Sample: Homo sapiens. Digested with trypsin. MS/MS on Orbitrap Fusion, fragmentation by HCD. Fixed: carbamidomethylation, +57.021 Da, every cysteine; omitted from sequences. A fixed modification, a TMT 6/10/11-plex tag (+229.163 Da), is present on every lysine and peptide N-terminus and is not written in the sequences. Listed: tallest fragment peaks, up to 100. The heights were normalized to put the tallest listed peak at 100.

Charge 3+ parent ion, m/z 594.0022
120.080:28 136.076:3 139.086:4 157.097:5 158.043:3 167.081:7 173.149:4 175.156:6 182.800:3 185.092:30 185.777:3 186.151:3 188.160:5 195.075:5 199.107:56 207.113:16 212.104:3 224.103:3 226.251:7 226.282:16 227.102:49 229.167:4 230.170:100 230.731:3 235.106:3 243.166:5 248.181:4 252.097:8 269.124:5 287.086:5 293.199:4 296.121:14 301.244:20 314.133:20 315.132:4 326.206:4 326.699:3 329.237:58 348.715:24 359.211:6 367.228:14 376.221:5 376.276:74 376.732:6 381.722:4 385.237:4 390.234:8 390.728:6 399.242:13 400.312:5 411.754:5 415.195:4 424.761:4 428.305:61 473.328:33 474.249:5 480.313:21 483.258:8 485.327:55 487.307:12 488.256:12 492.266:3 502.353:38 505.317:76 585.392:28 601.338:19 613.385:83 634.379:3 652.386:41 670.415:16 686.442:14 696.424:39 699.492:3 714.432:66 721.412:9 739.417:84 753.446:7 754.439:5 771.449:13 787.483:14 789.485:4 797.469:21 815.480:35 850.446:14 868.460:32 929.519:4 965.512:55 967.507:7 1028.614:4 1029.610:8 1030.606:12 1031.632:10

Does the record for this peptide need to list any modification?
No reportable modification.

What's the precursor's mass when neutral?
1778.985 Da, obtained as 3 × (m/z − 1.00728).

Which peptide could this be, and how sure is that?
- VVGQTTPESFEK 99%

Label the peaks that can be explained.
{"376.276": "y1", "505.317": "y2", "652.386": "y3", "326.699": "y3++", "739.417": "y4", "868.460": "y5", "965.512": "y6", "483.258": "y6++", "329.237": "b1", "428.305": "b2", "485.327": "b3", "613.385": "b4", "714.432": "b5", "815.480": "b6", "487.307": "y2-H2O", "634.379": "y3-H2O", "721.412": "y4-H2O", "850.446": "y5-H2O", "696.424": "b5-H2O", "797.469": "b6-H2O", "301.244": "a1", "400.312": "a2", "585.392": "a4", "686.442": "a5", "787.483": "a6", "157.097": "int. VG", "199.107": "int. TP", "207.113": "int. SF-CO", "227.102": "int. PE", "235.106": "int. SF", "296.121": "int. PES-H2O", "314.133": "int. PES", "120.080": "immonium F", "230.170": "cleaved tag"}

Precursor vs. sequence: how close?
The mass error is +1.5 ppm, as the calculated m/z is 594.0013.